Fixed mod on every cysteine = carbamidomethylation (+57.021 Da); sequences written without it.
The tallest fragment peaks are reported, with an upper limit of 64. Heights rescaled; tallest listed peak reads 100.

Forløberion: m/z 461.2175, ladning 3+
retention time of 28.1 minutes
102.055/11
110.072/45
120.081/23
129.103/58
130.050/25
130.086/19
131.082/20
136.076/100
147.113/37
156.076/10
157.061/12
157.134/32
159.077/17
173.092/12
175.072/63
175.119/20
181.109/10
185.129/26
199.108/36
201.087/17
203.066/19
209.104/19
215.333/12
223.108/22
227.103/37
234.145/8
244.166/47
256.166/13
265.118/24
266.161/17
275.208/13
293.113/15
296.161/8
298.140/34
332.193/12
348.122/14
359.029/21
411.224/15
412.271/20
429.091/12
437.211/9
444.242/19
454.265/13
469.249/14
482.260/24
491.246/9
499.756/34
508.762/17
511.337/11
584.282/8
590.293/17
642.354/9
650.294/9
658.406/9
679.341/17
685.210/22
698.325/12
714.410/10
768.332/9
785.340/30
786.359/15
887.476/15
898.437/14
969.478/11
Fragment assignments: y1 (147.11) | y2 (275.21) | y3 (412.27) | y4 (511.34) | y5 (658.41) | y7 (887.48) | y7++ (444.24) | y8++ (508.76) | y9++ (590.29) | b2 (203.07) | y1-H2O (129.10) | y1-NH3 (130.09) | y8-H2O++ (499.76) | b3-H2O (348.12) | a2 (175.07) | Imm-E (102.06) | Imm-H (110.07) | Imm-F (120.08) | Imm-Y (136.08)
Ranked matches:
1) DSYENDFVHKK	0.99
Neutral mass: 1380.631 Da
Residues whose order the peaks leave open: D1-S2, N5-D6

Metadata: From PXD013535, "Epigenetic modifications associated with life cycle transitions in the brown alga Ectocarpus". Source organism: Ectocarpus siliculosus. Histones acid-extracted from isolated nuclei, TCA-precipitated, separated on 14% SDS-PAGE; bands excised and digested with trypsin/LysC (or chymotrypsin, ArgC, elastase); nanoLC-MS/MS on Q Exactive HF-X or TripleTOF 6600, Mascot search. The sample: strain: Ec32; material: histones from isolated nuclei; extract: acid-extracted histones, SDS-PAGE gel band, protease digest. The digest was prepared with trypsin. Which instrument and fragmentation? Q Exactive HF-X and HCD.